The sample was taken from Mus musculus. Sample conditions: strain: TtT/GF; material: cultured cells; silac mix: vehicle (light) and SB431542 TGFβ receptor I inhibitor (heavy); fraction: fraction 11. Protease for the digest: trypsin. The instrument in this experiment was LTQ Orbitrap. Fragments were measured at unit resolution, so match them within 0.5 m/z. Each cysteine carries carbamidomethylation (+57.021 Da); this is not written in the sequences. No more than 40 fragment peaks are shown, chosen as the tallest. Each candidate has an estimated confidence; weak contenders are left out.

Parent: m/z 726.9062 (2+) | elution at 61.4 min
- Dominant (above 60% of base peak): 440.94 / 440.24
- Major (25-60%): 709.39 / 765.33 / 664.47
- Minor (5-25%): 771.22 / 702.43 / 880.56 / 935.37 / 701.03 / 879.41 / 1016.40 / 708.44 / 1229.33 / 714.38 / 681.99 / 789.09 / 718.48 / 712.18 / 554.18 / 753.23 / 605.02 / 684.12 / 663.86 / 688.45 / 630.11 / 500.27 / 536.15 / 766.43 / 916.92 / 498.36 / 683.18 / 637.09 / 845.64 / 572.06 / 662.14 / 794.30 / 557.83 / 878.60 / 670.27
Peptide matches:
1) DTVTTGLTGAVNVAK[Label:13C(6)]: 0.99
Backbone bonds with an ion: 7 of 14
Protein: Perilipin-4 (Plin4, O88492)
Taxon: Mus musculus
Residues whose order the peaks leave open: D1-T5, G9-A10, N12-V13, A14-K15
Identified fragments: 440.24 is y9^2; 500.27 is b5-H2O; 536.15 is y5; 664.47 is y7; 670.27 is b7-H2O; 765.33 is y8; 766.43 is y8 M+1; 771.22 is b8-H2O; 789.09 is b8; 878.60 is y9; 935.37 is y10; 1016.40 is b11; 1229.33 is b13